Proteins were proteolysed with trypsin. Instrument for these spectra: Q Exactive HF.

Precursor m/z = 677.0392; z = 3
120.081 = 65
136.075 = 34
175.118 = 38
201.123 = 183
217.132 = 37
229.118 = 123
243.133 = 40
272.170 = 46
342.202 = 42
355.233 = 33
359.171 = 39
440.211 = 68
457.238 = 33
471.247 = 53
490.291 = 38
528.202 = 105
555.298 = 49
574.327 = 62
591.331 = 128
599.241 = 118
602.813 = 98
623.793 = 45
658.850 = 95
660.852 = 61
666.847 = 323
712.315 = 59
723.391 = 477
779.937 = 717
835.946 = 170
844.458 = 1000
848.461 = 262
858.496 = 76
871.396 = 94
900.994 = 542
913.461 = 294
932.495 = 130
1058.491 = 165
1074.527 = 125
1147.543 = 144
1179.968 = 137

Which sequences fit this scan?
DLLELIQLQGLSDRYPR (prob. 0.99)

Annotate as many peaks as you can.
136.075 [immonium Y], 175.118 [y1+], 201.123 [a2+], 229.118 [b2+], 243.133 [int LE], 272.170 [y2+], 342.202 [b3+], 355.233 [int LIQ], 471.247 [b4+], 591.331 [y4+], 666.847 [y11++], 723.391 [y12++], 779.937 [y13++], 835.946 [y14-NH3++], 844.458 [y14++], 900.994 [y15++], 1074.527 [y9-NH3+]

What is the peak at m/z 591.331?
The ion observed at m/z 591.331 is y4+. It represents the last 4 residues (RYPR), charge 1+.

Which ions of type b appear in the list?
b2, b3 and b4.